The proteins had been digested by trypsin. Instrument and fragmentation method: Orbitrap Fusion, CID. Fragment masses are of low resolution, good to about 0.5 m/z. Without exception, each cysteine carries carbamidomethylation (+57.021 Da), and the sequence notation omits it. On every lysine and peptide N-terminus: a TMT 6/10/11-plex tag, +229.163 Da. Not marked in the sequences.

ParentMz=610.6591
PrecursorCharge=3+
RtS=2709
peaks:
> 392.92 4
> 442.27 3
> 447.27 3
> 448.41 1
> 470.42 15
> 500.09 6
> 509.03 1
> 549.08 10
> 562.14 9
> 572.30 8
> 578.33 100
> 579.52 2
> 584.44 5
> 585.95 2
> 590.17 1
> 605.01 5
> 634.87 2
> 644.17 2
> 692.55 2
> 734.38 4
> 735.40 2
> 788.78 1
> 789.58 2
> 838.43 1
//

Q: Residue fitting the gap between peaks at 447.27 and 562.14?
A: The observed gap, 114.87, agrees with the residue mass of aspartate (D), 115.03.

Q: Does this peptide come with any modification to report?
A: Yes, as follows: phosphorylation on S3.

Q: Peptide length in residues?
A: Residue count: 10.

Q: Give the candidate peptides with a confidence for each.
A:
#1 QKS(+79.97)VDGDDAK (0.99)

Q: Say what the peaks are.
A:
b3-H3PO4^2+: 392.92
b4-H3PO4^2+: 442.27
y2: 447.27
y2 13C: 448.41
b5-H3PO4^2+: 500.09
b5^2+: 549.08
y3: 562.14
parent-H3PO4^3+: 578.33
y5: 734.38
y5 13C: 735.40